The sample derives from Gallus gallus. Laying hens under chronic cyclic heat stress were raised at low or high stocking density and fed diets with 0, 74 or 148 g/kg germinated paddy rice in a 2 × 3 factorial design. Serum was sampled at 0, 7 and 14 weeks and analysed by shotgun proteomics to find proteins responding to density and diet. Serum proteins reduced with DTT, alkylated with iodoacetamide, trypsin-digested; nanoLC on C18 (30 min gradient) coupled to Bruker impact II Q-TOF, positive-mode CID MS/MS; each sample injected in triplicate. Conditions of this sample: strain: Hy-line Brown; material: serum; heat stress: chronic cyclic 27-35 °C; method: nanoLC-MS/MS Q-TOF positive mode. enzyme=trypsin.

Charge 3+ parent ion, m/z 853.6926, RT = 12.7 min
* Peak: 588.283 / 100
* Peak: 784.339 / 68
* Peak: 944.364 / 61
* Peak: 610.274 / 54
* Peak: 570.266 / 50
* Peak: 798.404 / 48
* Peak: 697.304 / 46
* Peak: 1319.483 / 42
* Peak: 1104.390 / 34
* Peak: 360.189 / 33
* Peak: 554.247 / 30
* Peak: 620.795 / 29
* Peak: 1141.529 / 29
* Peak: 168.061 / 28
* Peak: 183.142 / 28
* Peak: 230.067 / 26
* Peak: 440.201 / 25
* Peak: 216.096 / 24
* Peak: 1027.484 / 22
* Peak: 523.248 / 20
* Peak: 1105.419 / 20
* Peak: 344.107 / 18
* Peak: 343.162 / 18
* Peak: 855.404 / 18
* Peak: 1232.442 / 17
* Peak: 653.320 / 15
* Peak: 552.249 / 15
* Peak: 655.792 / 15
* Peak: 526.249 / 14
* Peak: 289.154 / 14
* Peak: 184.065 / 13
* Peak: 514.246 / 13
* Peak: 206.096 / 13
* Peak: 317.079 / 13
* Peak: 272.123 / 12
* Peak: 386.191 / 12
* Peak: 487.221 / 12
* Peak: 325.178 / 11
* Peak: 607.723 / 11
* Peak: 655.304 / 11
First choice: KQETTPINDNVSQC[+57.0215]C[+57.0215]SSSYANR
Confidence in the match: almost certain, 99%
Modified residues: carbamidomethylation on C14 and carbamidomethylation on C15; Theoretical neutral mass: 2558.1126 Da; Matched intensity: 83%; Bonds covered: 15 of 21; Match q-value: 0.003; Order not fixed by the main ion series: K1-E3, P6-I7, N8-D9, N21-R22
Fragment assignments: y2 at 289.154; y3 at 360.189; y4 at 523.248; y5 at 610.274; y6 at 697.304; y7 at 784.339; y8 at 944.364; y9 at 1104.390; y10 at 1232.442; y11 at 1319.483; b3 at 386.191; b5 at 588.283; b7 at 798.404; b9 at 1027.484; b9^2 at 514.246; b10 at 1141.529; b11^2 at 620.795; y2-17 at 272.123; y3-17 at 343.162; y10-18^2 at 607.723; b5-18 at 570.266; b12-18^2 at 655.304; b12-17^2 at 655.792; SQ internal at 216.096; ND internal at 230.067; PIN internal at 325.178; NDN internal at 344.107; PIND internal at 440.201; PINDN internal at 554.247